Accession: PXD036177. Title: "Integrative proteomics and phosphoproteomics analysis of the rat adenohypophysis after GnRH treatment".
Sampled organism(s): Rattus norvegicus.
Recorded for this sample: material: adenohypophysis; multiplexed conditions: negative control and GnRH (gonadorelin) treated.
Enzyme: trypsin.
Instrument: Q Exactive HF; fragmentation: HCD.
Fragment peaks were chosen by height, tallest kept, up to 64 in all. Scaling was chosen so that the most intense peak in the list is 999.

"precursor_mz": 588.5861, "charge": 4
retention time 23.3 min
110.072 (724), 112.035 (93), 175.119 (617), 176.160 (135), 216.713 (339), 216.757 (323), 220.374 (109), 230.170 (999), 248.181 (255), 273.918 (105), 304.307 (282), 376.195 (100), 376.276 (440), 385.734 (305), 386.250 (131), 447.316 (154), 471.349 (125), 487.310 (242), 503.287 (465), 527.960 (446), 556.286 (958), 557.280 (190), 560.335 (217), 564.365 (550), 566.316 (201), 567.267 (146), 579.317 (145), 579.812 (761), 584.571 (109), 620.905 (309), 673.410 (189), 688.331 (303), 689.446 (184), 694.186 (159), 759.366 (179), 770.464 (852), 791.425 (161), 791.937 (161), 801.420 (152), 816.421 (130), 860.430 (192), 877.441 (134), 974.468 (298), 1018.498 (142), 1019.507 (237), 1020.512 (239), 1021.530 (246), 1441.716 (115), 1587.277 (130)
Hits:
1. [TMT6plex]-EEAEATNHLK[TMT6plex]PPEAK[TMT6plex], 99%
Molecular formula: C95[13C]12H174N23[15N]3O32; Bond coverage: 10 of 14; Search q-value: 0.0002; Source protein: Ashwin (Q5RJT0); Location: 209-223; Observed mass: 2350.315 Da
Peaks accounted for:
110.072 (724) H immonium, 112.035 (93) unassigned, 175.119 (617) unassigned, 176.160 (135) unassigned, 216.713 (339) unassigned, 216.757 (323) unassigned, 220.374 (109) unassigned, 230.170 (999) tag ion, 248.181 (255) unassigned, 273.918 (105) unassigned, 304.307 (282) unassigned, 376.195 (100) unassigned, 376.276 (440) y1, 385.734 (305) y5++, 386.250 (131) unassigned, 447.316 (154) y2, 471.349 (125) unassigned, 487.310 (242) unassigned, 503.287 (465) unassigned, 527.960 (446) b10+++, 556.286 (958) unassigned, 557.280 (190) unassigned, 560.335 (217) unassigned, 564.365 (550) y6++, 566.316 (201) unassigned, 567.267 (146) unassigned, 579.317 (145) unassigned, 579.812 (761) unassigned, 584.571 (109) unassigned, 620.905 (309) y7++, 673.410 (189) y4, 688.331 (303) b4, 689.446 (184) y8++, 694.186 (159) unassigned, 759.366 (179) b5, 770.464 (852) y5, 791.425 (161) b10++, 791.937 (161) unassigned, 801.420 (152) unassigned, 816.421 (130) unassigned, 860.430 (192) b6, 877.441 (134) unassigned, 974.468 (298) b7, 1018.498 (142) unassigned, 1019.507 (237) unassigned, 1020.512 (239) unassigned, 1021.530 (246) unassigned, 1441.716 (115) unassigned, 1587.277 (130) unassigned